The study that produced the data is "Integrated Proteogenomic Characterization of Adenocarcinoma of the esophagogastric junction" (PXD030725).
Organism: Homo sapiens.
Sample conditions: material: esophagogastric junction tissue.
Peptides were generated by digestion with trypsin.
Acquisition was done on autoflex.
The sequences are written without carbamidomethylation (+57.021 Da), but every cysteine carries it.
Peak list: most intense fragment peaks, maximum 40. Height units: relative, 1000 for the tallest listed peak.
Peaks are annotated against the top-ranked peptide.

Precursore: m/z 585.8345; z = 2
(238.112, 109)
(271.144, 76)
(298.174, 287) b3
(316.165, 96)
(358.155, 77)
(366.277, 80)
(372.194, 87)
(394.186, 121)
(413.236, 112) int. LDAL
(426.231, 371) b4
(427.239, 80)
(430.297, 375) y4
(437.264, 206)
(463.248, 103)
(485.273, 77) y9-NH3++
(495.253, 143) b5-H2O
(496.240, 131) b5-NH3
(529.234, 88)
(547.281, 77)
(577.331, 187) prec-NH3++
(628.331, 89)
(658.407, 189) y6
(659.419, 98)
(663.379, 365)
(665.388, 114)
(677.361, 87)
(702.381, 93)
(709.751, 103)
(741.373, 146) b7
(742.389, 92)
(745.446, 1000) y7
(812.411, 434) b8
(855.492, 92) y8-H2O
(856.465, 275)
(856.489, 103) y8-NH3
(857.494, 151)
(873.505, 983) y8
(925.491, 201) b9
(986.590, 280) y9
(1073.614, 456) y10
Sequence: PSIQSLDALVK
Confidence: 99%
Modifications: none | Precursor error: -9.5 ppm | Cleavages seen: 8 of 10 | Species: Homo sapiens | Specificity: one end was not made by the enzyme | Order not shown by the fragments: L6-D7, V10-K11